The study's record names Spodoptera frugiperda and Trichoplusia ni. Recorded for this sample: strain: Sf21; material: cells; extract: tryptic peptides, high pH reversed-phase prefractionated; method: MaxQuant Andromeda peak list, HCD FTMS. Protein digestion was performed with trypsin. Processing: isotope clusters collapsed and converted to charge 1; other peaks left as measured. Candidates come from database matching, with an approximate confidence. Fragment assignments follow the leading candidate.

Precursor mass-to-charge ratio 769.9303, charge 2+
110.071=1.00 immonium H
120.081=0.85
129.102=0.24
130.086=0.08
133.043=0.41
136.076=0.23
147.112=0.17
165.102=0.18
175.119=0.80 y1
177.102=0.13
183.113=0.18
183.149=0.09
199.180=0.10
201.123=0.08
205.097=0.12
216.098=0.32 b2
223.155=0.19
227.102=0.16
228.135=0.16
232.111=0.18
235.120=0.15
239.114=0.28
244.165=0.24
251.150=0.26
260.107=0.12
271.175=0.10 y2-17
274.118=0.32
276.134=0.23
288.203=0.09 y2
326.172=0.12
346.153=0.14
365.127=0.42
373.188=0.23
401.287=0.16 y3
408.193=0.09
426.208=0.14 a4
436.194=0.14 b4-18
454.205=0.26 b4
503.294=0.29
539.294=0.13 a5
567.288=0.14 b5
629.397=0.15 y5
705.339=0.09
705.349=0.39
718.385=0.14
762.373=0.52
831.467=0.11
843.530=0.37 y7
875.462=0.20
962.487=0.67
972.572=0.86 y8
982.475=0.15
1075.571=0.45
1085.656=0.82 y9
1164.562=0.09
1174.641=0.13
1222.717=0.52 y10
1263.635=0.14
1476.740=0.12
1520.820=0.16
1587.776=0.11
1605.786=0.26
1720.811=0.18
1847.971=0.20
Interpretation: SQTHLETIVELIR (99%)
Formula: C67H115N19O22; Matched intensity: 36%; Bonds covered: 9 of 12; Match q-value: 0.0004